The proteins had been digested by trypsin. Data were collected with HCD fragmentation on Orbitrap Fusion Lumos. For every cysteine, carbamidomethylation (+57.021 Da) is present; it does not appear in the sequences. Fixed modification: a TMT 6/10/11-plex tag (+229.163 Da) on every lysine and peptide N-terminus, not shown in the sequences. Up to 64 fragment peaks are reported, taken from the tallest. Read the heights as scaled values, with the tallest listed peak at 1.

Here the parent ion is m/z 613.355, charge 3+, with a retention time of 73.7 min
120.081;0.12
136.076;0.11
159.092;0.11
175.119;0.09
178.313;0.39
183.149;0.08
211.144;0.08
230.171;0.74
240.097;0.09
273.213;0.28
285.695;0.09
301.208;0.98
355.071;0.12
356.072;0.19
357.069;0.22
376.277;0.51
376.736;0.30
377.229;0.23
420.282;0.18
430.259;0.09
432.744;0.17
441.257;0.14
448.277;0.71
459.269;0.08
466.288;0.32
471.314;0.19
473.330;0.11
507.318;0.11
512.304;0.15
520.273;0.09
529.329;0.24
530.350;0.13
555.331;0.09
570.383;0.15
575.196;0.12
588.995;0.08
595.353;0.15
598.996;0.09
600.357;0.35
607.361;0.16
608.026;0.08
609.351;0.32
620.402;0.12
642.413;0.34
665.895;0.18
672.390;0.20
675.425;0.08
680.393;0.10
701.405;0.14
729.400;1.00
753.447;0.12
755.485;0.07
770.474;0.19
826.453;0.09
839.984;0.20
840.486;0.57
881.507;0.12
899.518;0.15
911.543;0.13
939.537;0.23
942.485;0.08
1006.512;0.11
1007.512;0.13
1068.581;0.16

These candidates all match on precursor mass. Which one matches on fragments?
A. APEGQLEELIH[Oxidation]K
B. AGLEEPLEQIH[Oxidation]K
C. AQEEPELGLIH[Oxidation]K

B, which is AGLEEPLEQIH[Oxidation]K. b and y ion matches: 5 for A, 13 for B and 5 for C.

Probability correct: 90%
What each peak is: 376.277 is y1 | 529.329 is y2 | 642.413 is y3 | 770.474 is y4 | 899.518 is y5 | 555.331 is y7^2 | 301.208 is b1 | 471.314 is b3 | 600.357 is b4 | 729.400 is b5 | 826.453 is b6 | 939.537 is b7 | 1068.581 is b8 | 512.304 is y2-NH3 | 753.447 is y4-NH3 | 377.229 is y4-NH3^2 | 881.507 is y5-H2O | 441.257 is y5-H2O^2 | 273.213 is a1 | 701.405 is a5 | 911.543 is a7 | 183.149 is internal-PL-CO | 211.144 is internal-PL | 230.171 is intact tag